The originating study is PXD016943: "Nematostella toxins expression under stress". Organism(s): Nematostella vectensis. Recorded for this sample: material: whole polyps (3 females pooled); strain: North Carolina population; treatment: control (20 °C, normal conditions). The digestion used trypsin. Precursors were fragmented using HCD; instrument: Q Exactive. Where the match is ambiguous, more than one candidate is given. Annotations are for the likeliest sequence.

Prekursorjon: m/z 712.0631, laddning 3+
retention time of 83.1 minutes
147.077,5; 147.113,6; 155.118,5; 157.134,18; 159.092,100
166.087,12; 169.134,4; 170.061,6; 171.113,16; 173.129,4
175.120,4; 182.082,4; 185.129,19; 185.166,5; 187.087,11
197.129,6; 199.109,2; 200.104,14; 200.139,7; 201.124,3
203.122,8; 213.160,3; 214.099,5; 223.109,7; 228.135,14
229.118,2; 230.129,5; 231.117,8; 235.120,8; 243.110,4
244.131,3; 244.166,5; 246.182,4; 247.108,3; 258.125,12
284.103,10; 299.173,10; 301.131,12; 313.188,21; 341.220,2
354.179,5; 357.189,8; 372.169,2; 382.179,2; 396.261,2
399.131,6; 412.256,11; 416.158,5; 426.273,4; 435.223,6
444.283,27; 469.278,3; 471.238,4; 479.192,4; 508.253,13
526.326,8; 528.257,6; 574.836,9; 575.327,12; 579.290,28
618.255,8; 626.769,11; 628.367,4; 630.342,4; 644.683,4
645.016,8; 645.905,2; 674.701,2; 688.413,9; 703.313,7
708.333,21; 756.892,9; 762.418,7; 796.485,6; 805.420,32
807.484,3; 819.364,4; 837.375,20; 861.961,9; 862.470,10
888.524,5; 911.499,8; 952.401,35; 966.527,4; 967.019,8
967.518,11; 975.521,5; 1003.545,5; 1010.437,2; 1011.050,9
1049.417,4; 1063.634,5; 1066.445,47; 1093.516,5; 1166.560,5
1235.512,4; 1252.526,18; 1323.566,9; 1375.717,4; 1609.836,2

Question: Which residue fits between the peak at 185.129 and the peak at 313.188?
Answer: It works out to 128.059, which fits glutamine (Q) (residue mass 128.059).

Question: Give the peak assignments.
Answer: 147.113 = y1; 157.134 = a2; 185.129 = b2; 246.182 = y2; 299.173 = internal-AQV; 313.188 = b3; 341.220 = internal-QVL; 412.256 = b4; 426.273 = y4-H2O; 444.283 = y4; 479.192 = internal-PHED; 575.327 = y5; 688.413 = y6; 756.892 = y13++; 805.420 = y14++; 861.961 = y15++; 862.470 = y15++ M+1; 888.524 = y8; 911.499 = y16++; 966.527 = y17-H2O++; 967.019 = y17-NH3++; 967.518 = y17-NH3++ M+1; 975.521 = y17++; 1003.545 = y9; 1011.050 = y18++; 1375.717 = y12; 1609.836 = y14

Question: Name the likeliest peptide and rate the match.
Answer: IAQVLPHEDKDSILMPTVK
Posterior probability: 0.99
Other candidates: none found